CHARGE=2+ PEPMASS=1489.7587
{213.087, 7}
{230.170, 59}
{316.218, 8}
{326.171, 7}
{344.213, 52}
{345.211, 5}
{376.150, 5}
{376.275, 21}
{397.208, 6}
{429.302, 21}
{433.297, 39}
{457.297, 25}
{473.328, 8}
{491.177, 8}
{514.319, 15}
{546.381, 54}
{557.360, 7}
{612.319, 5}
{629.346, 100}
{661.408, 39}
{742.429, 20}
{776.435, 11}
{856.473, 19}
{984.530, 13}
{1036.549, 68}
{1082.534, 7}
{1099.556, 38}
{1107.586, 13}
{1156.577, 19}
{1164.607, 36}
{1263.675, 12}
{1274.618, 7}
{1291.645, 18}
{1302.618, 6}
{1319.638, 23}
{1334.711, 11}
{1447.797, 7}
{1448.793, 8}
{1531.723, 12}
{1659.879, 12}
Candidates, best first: {"[TMT6plex]-NIGDINQDGYPDIAVGAPYDDLGK[TMT6plex]": "99%"}
Chemical formula: C126[13C]8H206N30[15N]2O44 | Share of listed intensity explained: 97% | Bond coverage: 21 of 23 | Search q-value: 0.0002 | Precursor neutral mass: 2977.503 Da | Order not fixed by the main ion series: P11-D12, P18-Y19
Peak labels:
{213.087, 7} (int PD)
{230.170, 59} (whole tag)
{316.218, 8} (a1)
{326.171, 7} (int PDI)
{344.213, 52} (b1)
{345.211, 5} (none)
{376.150, 5} (int YPD)
{376.275, 21} (y1)
{397.208, 6} (int PDIA)
{429.302, 21} (a2)
{433.297, 39} (y2)
{457.297, 25} (b2)
{473.328, 8} (none)
{491.177, 8} (int PYDD)
{514.319, 15} (b3)
{546.381, 54} (y3)
{557.360, 7} (none)
{612.319, 5} (b4-NH3)
{629.346, 100} (b4)
{661.408, 39} (y4)
{742.429, 20} (b5)
{776.435, 11} (y5)
{856.473, 19} (b6)
{984.530, 13} (b7)
{1036.549, 68} (y7)
{1082.534, 7} (b8-NH3)
{1099.556, 38} (b8)
{1107.586, 13} (y8)
{1156.577, 19} (b9)
{1164.607, 36} (y9)
{1263.675, 12} (y10)
{1274.618, 7} (none)
{1291.645, 18} (a10)
{1302.618, 6} (b10-NH3)
{1319.638, 23} (b10)
{1334.711, 11} (y11)
{1447.797, 7} (y12)
{1448.793, 8} (y12 isotope)
{1531.723, 12} (b12)
{1659.879, 12} (y14)

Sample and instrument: The study covers Homo sapiens and Mus musculus. Sample details: method: TMT isobaric labelling, high pH reversed-phase fractionation, nanoLC-MS/MS DDA; fraction: fraction 10. Enzyme used for proteolysis: trypsin. Spectra were acquired by HCD fragmentation.